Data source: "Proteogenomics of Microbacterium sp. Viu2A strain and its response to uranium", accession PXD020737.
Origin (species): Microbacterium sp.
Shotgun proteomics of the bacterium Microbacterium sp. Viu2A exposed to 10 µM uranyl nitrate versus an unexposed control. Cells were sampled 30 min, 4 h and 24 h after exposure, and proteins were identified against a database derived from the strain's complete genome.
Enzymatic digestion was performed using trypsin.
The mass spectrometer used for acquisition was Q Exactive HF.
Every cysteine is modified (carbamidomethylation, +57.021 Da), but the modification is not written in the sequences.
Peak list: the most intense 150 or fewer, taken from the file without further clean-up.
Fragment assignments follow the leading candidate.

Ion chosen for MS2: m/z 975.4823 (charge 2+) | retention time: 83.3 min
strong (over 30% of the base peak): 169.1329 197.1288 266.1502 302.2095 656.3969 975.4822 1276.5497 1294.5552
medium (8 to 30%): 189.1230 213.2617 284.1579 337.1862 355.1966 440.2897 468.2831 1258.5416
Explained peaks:
189.1230	y2 +GL
302.2095	y3 +I
656.3969	y7
1294.5552	b12
1276.5497	b12-H2O
975.4822	parent++
169.1329	internal PV-CO
197.1288	internal PV
266.1502	internal PVS-H2O
284.1579	internal PVS
355.1966	internal PVSA
468.2831	internal PVSAI
Best match: ELDEKSTSTDSTPVSAIGL
P(correct): 0.60
Observed mass: 1948.950 Da